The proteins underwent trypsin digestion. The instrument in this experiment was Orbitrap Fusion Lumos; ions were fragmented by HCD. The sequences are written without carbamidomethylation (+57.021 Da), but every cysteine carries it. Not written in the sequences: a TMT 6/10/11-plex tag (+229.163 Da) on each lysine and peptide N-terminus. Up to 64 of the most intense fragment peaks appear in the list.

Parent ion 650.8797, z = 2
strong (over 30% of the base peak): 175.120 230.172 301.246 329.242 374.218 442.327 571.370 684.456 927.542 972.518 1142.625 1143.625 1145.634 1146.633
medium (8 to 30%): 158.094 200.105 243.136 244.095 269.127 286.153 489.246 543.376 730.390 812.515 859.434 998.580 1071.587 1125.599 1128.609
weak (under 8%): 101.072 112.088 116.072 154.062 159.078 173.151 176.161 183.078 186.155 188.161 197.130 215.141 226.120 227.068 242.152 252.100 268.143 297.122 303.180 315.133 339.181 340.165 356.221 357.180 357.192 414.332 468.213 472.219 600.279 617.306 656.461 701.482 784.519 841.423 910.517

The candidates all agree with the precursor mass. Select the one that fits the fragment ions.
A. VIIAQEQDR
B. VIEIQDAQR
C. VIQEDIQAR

The answer is VIEIQDAQR, option B. b and y ions with a match: 5 for A, 15 for B and 7 for C.

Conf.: almost certain, 99%
Peak labels: 175.120 y1 | 303.180 y2 | 374.218 y3 | 489.246 y4 | 617.306 y5 | 730.390 y6 | 859.434 y7 | 972.518 y8 | 329.242 b1 | 442.327 b2 | 571.370 b3 | 684.456 b4 | 812.515 b5 | 927.542 b6 | 998.580 b7 | 158.094 y1-17 | 286.153 y2-17 | 357.192 y3-17 | 472.219 y4-17 | 600.279 y5-17 | 841.423 y7-18 | 910.517 b6-17 | 301.246 a1 | 414.332 a2 | 543.376 a3 | 656.461 a4 | 784.519 a5 | 200.105 int. AQ | 215.141 int. IE-28 | 242.152 int. IQ | 243.136 int. IE | 244.095 int. QD | 315.133 int. QDA | 356.221 int. IEI | 357.180 int. IQD | 101.072 immonium Q | 112.088 immonium R-17 | 230.172 whole tag